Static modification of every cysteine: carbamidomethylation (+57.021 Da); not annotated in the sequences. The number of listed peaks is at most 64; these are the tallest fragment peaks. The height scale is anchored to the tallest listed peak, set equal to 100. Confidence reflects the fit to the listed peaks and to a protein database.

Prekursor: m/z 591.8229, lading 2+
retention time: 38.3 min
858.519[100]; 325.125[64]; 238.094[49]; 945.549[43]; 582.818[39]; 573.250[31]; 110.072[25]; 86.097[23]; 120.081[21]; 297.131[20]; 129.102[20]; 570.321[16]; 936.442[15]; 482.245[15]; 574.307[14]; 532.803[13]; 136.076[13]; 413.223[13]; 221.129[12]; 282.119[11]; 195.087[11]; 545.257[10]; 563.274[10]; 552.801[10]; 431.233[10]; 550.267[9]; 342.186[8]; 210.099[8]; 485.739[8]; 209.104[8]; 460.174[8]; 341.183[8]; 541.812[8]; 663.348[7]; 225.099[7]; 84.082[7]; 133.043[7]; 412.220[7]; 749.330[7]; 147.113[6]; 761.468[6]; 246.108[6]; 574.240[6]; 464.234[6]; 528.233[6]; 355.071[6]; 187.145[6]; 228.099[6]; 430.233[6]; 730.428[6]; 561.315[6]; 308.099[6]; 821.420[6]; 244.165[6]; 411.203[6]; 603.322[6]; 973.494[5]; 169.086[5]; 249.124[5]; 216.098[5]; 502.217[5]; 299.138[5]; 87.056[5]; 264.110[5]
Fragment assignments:
  147.113 y1 +K
  244.165 y2 +P
  761.468 y6
  858.519 y7 +P
  945.549 y8 +S
  541.812 y9^2+ +H
  238.094 b2 +(+43.01)-GH
  325.125 b3 +S
  129.102 y1-18
  532.803 y9-18^2+
  210.099 a2
  297.131 a3
  582.818 prec-18^2+
  225.099 int HS
  84.082 Imm-K-17
  86.097 Imm-L/I
  110.072 Imm-H
  120.081 Imm-F
Possible peptides:
- (+43.01)-GHSPFTLRPK (99%)
Modifications: carbamylation on the N-terminus; Chemical formula: C53H83N17O14; Explained intensity: 54%; Bonds covered: 6 of 9; From protein: Ankyrin repeat domain-containing protein SOWAHC (SOWAHC, Q53LP3); Residues: 511-520; Neutral mass: 1181.631 Da; Order taken from the database: F5-R8
Probably mixed in: FTDSAIAMNSK (2+, m/z 592.78): b2 249.124, y5 550.267, y6 663.348, y8 821.420, y9 936.442

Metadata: Taxonomy: Homo sapiens. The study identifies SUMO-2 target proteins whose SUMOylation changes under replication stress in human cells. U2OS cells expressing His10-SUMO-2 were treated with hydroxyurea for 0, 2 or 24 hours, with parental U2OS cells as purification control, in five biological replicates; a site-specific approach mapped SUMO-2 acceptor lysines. The proteins underwent trypsin digestion. Fragmented by HCD.